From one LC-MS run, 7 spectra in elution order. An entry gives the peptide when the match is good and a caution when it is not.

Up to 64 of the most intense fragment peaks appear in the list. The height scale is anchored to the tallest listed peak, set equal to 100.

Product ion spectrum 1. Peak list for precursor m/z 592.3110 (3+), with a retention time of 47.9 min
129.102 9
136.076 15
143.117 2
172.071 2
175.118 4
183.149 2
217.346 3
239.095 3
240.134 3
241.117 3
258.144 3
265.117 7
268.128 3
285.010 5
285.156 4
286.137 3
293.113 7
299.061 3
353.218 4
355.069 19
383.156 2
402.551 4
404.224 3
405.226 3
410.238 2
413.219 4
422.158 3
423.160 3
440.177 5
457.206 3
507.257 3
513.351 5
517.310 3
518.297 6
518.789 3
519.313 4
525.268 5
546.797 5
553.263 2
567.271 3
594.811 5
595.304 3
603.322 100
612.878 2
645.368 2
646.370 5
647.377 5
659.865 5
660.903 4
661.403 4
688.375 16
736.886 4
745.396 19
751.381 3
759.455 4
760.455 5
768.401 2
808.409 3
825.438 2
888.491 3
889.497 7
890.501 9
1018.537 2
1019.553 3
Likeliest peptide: DGLNGLP[Oxidation]GPIGP[Oxidation]P[Oxidation]GPRGR [very low, 35%] / DGLNGLP[Oxidation]GPIGPP[Oxidation]GP[Oxidation]RGR [very low, 35%] / none of these [very low, 30%]
The fragments leave the site open.
Fragment annotation (top candidate):
* 175.12 = y1
* 768.40 = y7
* 825.44 = y8
* 413.22 = y8^2
* 546.80 = y11^2
* 603.32 = y12^2
* 659.87 = y13^2
* 688.38 = y14^2
* 745.40 = y15^2
* 286.14 = b3
* 457.21 = b5
* 751.38 = y7-NH3
* 808.41 = y8-NH3
* 1018.54 = y10-NH3
* 594.81 = y12-NH3^2
* 736.89 = y15-NH3^2
* 268.13 = b3-H2O
* 383.16 = b4-NH3
* 440.18 = b5-NH3
* 553.26 = b6-NH3
* 258.14 = a3
* 172.07 = int(NG)
* 285.16 = int(GLN)

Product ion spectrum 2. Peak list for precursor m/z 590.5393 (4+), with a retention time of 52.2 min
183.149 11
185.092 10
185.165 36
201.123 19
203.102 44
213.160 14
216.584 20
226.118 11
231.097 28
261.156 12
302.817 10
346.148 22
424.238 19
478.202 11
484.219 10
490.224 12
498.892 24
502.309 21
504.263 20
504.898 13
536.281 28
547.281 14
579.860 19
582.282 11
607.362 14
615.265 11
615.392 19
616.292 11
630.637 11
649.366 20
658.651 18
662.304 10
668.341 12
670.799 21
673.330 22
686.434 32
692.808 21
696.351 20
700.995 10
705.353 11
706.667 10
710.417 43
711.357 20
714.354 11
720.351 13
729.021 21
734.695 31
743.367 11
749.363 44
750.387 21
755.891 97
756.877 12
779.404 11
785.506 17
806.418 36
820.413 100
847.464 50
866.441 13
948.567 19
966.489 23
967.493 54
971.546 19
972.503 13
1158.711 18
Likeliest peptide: ADIQTERAY[Phospho]QKQPTIFQNK [very low, 35%] / none of these [medium, 65%]
Fragment annotation:
* 261.16 = y2
* 536.28 = y4
* 649.37 = y5
* 847.46 = y7
* 424.24 = y7^2
* 692.81 = b11^2
* 504.90 = b12^3

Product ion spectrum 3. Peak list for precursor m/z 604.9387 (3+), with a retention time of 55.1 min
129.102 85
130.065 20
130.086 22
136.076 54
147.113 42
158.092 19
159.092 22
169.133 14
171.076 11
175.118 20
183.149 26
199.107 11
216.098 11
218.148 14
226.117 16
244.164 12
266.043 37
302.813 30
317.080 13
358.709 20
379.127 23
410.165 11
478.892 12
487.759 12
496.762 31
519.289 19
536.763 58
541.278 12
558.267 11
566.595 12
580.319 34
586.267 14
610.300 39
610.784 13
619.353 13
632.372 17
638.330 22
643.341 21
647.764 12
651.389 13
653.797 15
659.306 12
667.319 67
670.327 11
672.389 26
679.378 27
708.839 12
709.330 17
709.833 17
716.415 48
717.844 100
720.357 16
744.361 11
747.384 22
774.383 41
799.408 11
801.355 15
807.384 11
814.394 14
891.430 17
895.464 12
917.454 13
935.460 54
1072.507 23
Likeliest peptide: NC[Trioxidation]LTNFHGMDLTRDK [fairly high, 90%]
Calculated mass: 1811.7931 Da; Precursor error: +0.7 ppm; Bonds covered: 9 of 14
Fragment annotation:
* 147.11 = y1
* 519.29 = y4
* 632.37 = y5
* 935.46 = y8
* 1072.51 = y9
* 536.76 = y9^2
* 610.30 = y10^2
* 667.32 = y11^2
* 717.84 = y12^2
* 774.38 = y13^2
* 266.04 = b2
* 379.13 = b3
* 647.76 = b11^2
* 129.10 = y1-H2O
* 130.09 = y1-NH3
* 917.45 = y8-H2O
* 708.84 = y12-H2O^2
* 709.33 = y12-NH3^2
* 709.83 = y12-NH3^2 isotope

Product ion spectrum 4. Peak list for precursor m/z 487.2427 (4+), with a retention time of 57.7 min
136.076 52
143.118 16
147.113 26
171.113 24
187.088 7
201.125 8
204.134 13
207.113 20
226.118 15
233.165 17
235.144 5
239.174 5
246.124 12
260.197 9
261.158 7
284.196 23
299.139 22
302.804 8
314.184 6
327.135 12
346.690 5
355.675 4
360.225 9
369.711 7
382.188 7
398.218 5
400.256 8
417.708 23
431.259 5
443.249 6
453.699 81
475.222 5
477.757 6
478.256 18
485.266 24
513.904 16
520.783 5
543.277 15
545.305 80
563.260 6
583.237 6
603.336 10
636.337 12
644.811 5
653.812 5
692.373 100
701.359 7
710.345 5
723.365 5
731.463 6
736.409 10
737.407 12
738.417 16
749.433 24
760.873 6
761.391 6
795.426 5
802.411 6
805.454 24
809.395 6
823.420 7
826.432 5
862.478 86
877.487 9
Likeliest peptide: YYVTIIDAPGHRDFIK with a calcium ion in place of two protons (+37.947 Da); the site is not settled [fairly high, 90%]
Organism: Mus musculus
Fragment annotation:
* 147.11 = y1
* 260.20 = y2
* 204.13 = y3^2
* 485.27 = y8^2
* 520.78 = y9^2
* 653.81 = y11^2
* 710.35 = y12^2
* 760.87 = y13^2
* 327.14 = b2
* 513.90 = b13^3
* 644.81 = y11-H2O^2
* 701.36 = y12-H2O^2
* 299.14 = a2
* 226.12 = int(APG)
* 136.08 = Imm-Y

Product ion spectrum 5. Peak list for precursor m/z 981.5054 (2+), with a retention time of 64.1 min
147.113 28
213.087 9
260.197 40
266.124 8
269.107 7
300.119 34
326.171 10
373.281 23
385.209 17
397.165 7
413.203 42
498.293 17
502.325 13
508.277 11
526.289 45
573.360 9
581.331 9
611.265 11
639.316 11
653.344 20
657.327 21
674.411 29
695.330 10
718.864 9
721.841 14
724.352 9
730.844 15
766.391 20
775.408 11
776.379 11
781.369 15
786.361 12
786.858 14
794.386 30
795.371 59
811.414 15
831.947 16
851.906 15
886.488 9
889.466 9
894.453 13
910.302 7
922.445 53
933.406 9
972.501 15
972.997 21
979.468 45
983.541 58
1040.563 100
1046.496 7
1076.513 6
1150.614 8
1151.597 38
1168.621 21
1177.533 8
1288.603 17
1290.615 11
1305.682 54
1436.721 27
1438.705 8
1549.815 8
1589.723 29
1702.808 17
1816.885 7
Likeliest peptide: SPDLLMHQGPPDTAEIIK [high, 99%]
Calculated mass: 1960.9928 Da; Precursor error: +1.7 ppm; Bonds covered: 15 of 17
Fragment annotation:
* 147.11 = y1
* 260.20 = y2
* 373.28 = y3
* 502.33 = y4
* 573.36 = y5
* 674.41 = y6
* 886.49 = y8
* 983.54 = y9
* 1040.56 = y10
* 1168.62 = y11
* 1305.68 = y12
* 653.34 = y12^2
* 1436.72 = y13
* 718.86 = y13^2
* 1549.82 = y14
* 775.41 = y14^2
* 831.95 = y15^2
* 889.47 = y16^2
* 300.12 = b3
* 413.20 = b4
* 526.29 = b5
* 657.33 = b6
* 794.39 = b7
* 922.45 = b8
* 979.47 = b9
* 1076.51 = b10
* 1288.60 = b12
* 695.33 = b13^2
* 730.84 = b14^2
* 1589.72 = b15
* 795.37 = b15^2
* 1702.81 = b16
* 851.91 = b16^2
* 1150.61 = y11-H2O
* 1151.60 = y11-NH3
* 508.28 = b5-H2O
* 639.32 = b6-H2O
* 776.38 = b7-H2O
* 721.84 = b14-H2O^2
* 786.36 = b15-H2O^2
* 786.86 = b15-NH3^2
* 385.21 = a4
* 498.29 = a5
* 766.39 = a7
* 894.45 = a8
* 972.50 = precursor-H2O^2
* 973.00 = precursor-NH3^2
* 213.09 = int(PD)
* 266.12 = int(HQ)
* 269.11 = int(MH)
* 326.17 = int(PDL)
* 397.17 = int(MHQ)
* 611.27 = int(PPDTAE)

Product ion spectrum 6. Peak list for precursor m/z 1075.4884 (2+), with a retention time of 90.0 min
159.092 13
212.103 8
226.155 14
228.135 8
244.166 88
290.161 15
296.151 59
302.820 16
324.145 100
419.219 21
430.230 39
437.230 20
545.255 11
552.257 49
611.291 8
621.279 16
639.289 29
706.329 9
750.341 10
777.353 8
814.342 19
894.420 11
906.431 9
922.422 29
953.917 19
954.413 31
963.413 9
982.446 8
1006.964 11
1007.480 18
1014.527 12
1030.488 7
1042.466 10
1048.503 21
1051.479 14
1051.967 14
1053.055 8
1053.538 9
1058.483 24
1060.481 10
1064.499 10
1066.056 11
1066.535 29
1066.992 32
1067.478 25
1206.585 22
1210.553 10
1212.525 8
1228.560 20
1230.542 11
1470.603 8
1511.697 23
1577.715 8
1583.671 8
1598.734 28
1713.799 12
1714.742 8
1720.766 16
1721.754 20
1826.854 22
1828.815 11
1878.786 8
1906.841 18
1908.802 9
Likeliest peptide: HWLDSPWPGFFNVDGEPK plus a sodium ion in place of a proton (+21.982 Da), site not determined [low, 40%] / none of these [low, 60%]
Fragment annotation:
* 244.17 = y2
* 430.23 = y4
* 1228.56 = y11
* 1511.70 = y13
* 1598.73 = y14
* 1826.85 = y16
* 1006.96 = y17^2
* 324.15 = b2
* 437.23 = b3
* 552.26 = b4
* 639.29 = b5
* 922.42 = b7
* 1720.77 = b14
* 953.92 = b16^2
* 226.16 = y2-H2O
* 1210.55 = y11-H2O
* 419.22 = b3-H2O
* 621.28 = b5-H2O
* 1058.48 = b9-H2O
* 296.15 = a2
* 611.29 = a5
* 1066.99 = precursor-NH3^2
* 159.09 = Imm-W
* 954.41 = b16^2 isotope
* 1721.75 = b14 isotope

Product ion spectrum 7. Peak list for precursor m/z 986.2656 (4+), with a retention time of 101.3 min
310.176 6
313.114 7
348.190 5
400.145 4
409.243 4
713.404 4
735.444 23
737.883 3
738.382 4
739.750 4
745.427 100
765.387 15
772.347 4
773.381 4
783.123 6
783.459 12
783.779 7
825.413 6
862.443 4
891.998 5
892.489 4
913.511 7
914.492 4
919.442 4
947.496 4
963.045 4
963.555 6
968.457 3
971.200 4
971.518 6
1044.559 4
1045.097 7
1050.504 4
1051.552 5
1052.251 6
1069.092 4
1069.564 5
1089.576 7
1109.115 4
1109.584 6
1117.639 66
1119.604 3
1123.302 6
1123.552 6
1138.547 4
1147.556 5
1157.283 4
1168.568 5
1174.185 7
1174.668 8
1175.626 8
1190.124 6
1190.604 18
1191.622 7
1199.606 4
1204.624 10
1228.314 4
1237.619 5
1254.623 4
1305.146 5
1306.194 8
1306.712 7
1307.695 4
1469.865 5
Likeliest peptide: DGSASGTTLLEALDC[Trioxidation]ILPPTRPTDKPLRLPLQDVYK [very low, 35%] / none of these [medium, 65%]
Fragment annotation:
* 310.18 = y2
* 409.24 = y3
* 862.44 = y7
* 1469.87 = y12
* 735.44 = y12^2
* 892.00 = y15^2
* 1069.09 = y18^2
* 1117.64 = y19^2
* 745.43 = y19^3
* 1174.19 = y20^2
* 783.12 = y20^3
* 1306.19 = y22^2
* 1051.55 = y27^3
* 1175.63 = y31^3
* 1204.62 = y32^3
* 1228.31 = y33^3
* 1109.12 = y19-NH3^2
* 313.11 = b4-H2O
* 400.15 = b5-H2O
* 772.35 = b9-H2O
* 783.46 = y20^3 isotope

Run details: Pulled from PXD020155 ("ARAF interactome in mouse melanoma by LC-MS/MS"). Species: Mus musculus. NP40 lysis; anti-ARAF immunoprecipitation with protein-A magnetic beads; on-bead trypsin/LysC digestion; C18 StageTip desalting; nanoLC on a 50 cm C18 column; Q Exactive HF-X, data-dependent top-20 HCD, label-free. Peptides were generated by digestion with trypsin. Instrument: Q Exactive HF-X; fragmentation: HCD.